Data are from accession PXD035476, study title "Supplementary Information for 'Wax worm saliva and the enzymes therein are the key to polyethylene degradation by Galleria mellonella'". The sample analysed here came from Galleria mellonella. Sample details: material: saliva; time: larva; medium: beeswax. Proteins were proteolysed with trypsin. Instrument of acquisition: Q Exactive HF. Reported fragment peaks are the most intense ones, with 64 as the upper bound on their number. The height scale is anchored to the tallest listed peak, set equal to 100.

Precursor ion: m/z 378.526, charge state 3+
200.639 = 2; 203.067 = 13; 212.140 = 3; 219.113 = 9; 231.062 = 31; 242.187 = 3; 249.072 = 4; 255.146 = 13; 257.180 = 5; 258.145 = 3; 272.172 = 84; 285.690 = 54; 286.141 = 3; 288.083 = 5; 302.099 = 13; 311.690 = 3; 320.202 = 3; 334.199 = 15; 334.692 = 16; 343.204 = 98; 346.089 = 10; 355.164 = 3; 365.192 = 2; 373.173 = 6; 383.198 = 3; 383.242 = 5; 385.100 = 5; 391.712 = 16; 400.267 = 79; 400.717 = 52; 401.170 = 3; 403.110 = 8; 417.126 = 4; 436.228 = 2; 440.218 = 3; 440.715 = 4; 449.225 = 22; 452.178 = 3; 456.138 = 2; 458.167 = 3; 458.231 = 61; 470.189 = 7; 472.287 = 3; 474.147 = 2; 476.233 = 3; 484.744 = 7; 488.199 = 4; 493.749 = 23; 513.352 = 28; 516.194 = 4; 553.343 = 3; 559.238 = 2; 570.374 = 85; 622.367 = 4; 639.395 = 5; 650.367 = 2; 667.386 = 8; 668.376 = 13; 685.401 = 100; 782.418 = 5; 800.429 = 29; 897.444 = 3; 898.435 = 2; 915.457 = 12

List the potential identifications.
FAN(+0.98)DN(+0.98)GIKPR
Reliability: secure
Other candidates: none found

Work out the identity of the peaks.
200.639 -> y3++ | 203.067 -> int N(+0.98)D-CO | 219.113 -> b2+ | 231.062 -> int N(+0.98)D | 242.187 -> int IK | 255.146 -> y2-NH3+ | 257.180 -> y4++ | 272.172 -> y2+ | 285.690 -> y5++ | 286.141 -> int N(+0.98)GI | 288.083 -> int DN(+0.98)G | 302.099 -> int AN(+0.98)D | 334.692 -> y6-NH3++ | 343.204 -> y6++ | 346.089 -> int N(+0.98)DN(+0.98) | 383.242 -> y3-NH3+ | 391.712 -> y7-H2O++ | 400.267 -> y3+ | 400.717 -> y7++ | 401.170 -> int DN(+0.98)GI | 403.110 -> int N(+0.98)DN(+0.98)G | 417.126 -> int AN(+0.98)DN(+0.98) | 449.225 -> y8-H2O++ | 458.231 -> y8++ | 484.744 -> y9-H2O++ | 493.749 -> y9++ | 513.352 -> y4+ | 553.343 -> y5-NH3+ | 570.374 -> y5+ | 668.376 -> y6-NH3+ | 685.401 -> y6+ | 782.418 -> y7-H2O+ | 800.429 -> y7+ | 897.444 -> y8-H2O+ | 898.435 -> y8-NH3+ | 915.457 -> y8+

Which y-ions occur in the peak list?
y2, y3, y4, y5, y6, y7, y8 and y9.

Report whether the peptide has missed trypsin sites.
Count: 0.